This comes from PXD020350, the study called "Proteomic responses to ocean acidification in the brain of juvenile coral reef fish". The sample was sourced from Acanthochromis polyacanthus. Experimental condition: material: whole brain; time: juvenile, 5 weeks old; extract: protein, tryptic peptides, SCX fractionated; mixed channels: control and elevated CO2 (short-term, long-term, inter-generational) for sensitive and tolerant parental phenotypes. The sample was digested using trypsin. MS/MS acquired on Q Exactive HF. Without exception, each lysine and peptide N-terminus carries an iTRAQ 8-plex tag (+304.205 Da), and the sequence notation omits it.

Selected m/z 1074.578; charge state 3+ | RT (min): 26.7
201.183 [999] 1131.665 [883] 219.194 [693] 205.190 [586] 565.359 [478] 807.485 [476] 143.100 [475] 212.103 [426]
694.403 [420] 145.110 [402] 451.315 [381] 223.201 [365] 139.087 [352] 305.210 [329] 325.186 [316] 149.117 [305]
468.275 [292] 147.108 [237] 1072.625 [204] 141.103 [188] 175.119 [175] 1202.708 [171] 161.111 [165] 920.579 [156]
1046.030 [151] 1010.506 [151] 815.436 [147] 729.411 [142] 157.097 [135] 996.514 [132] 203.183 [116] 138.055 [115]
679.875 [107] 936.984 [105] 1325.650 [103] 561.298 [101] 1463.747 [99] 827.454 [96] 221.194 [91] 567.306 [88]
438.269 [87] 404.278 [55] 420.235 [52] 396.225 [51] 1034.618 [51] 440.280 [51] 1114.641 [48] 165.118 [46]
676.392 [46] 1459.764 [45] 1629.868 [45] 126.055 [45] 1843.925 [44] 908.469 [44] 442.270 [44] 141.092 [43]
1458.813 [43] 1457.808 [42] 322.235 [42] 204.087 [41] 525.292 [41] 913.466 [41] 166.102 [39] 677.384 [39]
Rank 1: YGKDATNVGDEGGFAPNILENK (confidence 99%)
PTMs: only the fixed ones
Explained intensity: 44%
Measured neutral mass: 3220.712 Da
Residues the ladder does not order: K3-D4, A5-N7, G9-D10, E11-G12
Labelled peaks:
201.183 [999] [?] 1131.665 [883] [y7] 219.194 [693] [?] 205.190 [586] [?] 565.359 [478] [y2] 807.485 [476] [y4] 143.100 [475] [?] 212.103 [426] [?]
694.403 [420] [y3] 145.110 [402] [?] 451.315 [381] [y1] 223.201 [365] [?] 139.087 [352] [?] 305.210 [329] [cleaved tag] 325.186 [316] [internal PNI] 149.117 [305] [?]
468.275 [292] [b1] 147.108 [237] [?] 1072.625 [204] [b4] 141.103 [188] [?] 175.119 [175] [?] 1202.708 [171] [y8] 161.111 [165] [?] 920.579 [156] [y5]
1046.030 [151] [b15^2] 1010.506 [151] [b14^2] 815.436 [147] [b10^2] 729.411 [142] [b8^2] 157.097 [135] [?] 996.514 [132] [?] 203.183 [116] [?] 138.055 [115] [?]
679.875 [107] [b7^2] 936.984 [105] [b13^2] 1325.650 [103] [?] 561.298 [101] [?] 1463.747 [99] [?] 827.454 [96] [?] 221.194 [91] [?] 567.306 [88] [?]
438.269 [87] [internal PNIL] 404.278 [55] [?] 420.235 [52] [?] 396.225 [51] [internal APNI] 1034.618 [51] [y6] 440.280 [51] [a1] 1114.641 [48] [y7-17] 165.118 [46] [?]
676.392 [46] [y3-18] 1459.764 [45] [?] 1629.868 [45] [b10] 126.055 [45] [?] 1843.925 [44] [?] 908.469 [44] [b12^2] 442.270 [44] [?] 141.092 [43] [?]
1458.813 [43] [b8+i] 1457.808 [42] [b8] 322.235 [42] [?] 204.087 [41] [?] 525.292 [41] [b2] 913.466 [41] [?] 166.102 [39] [?] 677.384 [39] [y3-17]